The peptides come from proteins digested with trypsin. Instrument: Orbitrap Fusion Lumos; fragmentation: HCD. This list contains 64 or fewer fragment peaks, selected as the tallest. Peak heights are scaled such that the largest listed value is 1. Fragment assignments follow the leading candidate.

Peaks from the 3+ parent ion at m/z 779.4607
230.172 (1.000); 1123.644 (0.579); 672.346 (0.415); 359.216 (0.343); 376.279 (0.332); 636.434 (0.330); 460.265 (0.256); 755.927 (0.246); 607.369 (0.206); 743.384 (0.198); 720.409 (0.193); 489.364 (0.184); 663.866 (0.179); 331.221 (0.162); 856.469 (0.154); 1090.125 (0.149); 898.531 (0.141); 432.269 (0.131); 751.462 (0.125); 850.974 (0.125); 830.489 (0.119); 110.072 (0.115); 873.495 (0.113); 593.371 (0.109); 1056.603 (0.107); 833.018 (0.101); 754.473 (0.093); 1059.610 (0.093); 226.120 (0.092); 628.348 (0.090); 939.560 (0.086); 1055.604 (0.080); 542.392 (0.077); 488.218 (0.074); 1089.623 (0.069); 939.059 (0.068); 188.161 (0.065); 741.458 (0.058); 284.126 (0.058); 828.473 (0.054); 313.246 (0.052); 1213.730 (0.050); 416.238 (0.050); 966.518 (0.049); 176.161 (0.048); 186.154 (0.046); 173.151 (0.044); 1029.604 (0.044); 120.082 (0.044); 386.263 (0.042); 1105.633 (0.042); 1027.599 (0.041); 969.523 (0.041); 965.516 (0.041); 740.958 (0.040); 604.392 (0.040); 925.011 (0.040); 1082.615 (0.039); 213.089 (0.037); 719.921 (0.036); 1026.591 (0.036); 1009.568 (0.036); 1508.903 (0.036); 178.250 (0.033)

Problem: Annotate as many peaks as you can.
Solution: imm F (120.082) | internal PD (213.089) | internal PQ (226.120) | cleaved tag (230.172) | internal PDA (284.126) | a1+ (331.221) | b1+ (359.216) | y1+ (376.279) | a2+ (432.269) | b2+ (460.265) | internal PQFD (488.218) | y2+ (489.364) | internal ALK[TMT6plex] (542.392) | b7++ (607.369) | y3+ (636.434) | b4+ (672.346) | b9++ (719.921) | y8++ (740.958) | y8++ 13C (741.458) | b5+ (743.384) | y4+ (751.462) | internal PDALK[TMT6plex] (754.473) | a6+ (828.473) | y10++ (833.018) | b11++ (850.974) | b6+ (856.469) | y5+ (898.531) | y12++ (939.059) | y12++ 13C (939.560) | y6-NH3+ (1009.568) | y6+ (1026.591) | y6+ 13C (1027.599) | y7-H2O+ (1105.633) | y7+ (1123.644) | b7+ (1213.730)

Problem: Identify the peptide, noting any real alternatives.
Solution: [TMT6plex]-ETPDALK[TMT6plex]PQFDFLK[TMT6plex]
Posterior probability: 0.99

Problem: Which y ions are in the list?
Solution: y1, y2, y3, y4, y5, y6, y7, y8, y10 and y12.